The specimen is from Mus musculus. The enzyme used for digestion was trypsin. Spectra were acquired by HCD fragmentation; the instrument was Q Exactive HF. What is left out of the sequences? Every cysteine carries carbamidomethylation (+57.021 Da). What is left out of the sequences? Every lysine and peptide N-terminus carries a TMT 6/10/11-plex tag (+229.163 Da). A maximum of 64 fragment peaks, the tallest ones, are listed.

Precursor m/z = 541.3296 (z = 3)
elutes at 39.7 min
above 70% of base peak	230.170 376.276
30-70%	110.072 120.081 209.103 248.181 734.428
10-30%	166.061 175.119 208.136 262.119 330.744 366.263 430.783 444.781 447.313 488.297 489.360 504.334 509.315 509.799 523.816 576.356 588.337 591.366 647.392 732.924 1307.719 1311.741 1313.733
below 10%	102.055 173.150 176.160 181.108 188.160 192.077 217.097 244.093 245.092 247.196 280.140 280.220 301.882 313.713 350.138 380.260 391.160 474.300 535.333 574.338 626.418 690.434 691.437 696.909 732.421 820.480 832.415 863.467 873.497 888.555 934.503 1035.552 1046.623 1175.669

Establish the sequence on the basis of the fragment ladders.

Taking the precursor at m/z 541.3296 with its charge of 3+, we get a neutral mass of 1620.967 Da.

Stepping through the y ions from the C-terminus, beginning from water plus a proton (19.018):
y1 376.276: +357.258 = K(+229.16)
y2 447.313: +71.037 = A
y3 576.356: +129.043 = E
y4 647.392: +71.036 = A
y5 734.428: +87.036 = S
y6 863.467: +129.039 = E
y7 934.503: +71.036 = A
y8 1035.552: +101.049 = T
The whole peptide (MH+) lies 586.42 above the last y ion, matching K(+229.16) with the terminal +229.16

b ladder (N-terminus first), start = proton (1.007):
b? 888.555: +887.548 = an open gap
b? 1046.623: +158.068 = a gap (could be A + S, or G + T, in either order)
b? 1175.669: +129.046 = E
Interval from the last b ion to the full peptide (MH+ less H2O): 428.29 = a gap (could be A + K(+229.16), in either order)

Sequence matched: KTAESAEAK (theoretical mass 1620.966 Da).

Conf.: secure
Assigned peaks: 102.055 Imm-E, 230.170 tag ion, 376.276 y1, 380.260 b3 2+, 444.781 b4 2+, 447.313 y2, 488.297 b5 2+, 523.816 b6 2+, 576.356 y3, 588.337 b7 2+, 647.392 y4, 734.428 y5, 863.467 y6, 888.555 b4, 934.503 y7, 1035.552 y8, 1046.623 b6, 1175.669 b7